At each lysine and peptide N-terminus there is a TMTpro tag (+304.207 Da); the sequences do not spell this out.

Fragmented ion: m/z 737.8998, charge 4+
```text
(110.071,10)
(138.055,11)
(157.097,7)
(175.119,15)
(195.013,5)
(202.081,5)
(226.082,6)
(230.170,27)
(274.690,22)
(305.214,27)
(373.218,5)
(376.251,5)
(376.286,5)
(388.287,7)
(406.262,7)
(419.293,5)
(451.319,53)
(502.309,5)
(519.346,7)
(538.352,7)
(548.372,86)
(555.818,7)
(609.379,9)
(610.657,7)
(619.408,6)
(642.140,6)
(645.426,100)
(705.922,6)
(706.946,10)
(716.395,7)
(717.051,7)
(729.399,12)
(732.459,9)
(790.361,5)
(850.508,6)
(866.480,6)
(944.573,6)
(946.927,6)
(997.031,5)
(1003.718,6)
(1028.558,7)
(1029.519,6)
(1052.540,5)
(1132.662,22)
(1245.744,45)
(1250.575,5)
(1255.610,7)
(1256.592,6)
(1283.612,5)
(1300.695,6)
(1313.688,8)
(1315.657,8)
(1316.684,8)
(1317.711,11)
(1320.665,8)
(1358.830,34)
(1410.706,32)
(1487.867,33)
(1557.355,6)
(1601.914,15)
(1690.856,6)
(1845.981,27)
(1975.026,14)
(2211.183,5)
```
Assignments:
y1 +K	451.32
y2 +P	548.37
y2(2+)	274.69
y3 +P	645.43
y4 +S	732.46
b3(2+) +HKE	502.31
b4 +E	1132.66
b5 +L	1245.74
b6 +L	1358.83
b7 +E	1487.87
b8 +N	1601.91
b10 +ED	1845.98
b11 +E	1975.03
int. NS	202.08
immonium H	110.07
intact tag	305.21
Proposed sequence: HKEELLENEDEQNSPPK [near certain, 99%]
Calculated mass: 2947.5709 Da | Cleavages seen: 12 of 16 | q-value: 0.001 | Observed mass: 2947.570 Da

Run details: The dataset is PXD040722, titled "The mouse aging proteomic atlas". The sample was prepared from Mus musculus. The sample: strain: C57BL/6J; genotype: wild type; mixed in run: ages 6, 15, 24 and 30 months. The enzyme used for digestion was trypsin. Analysis was carried out on Orbitrap Fusion Lumos.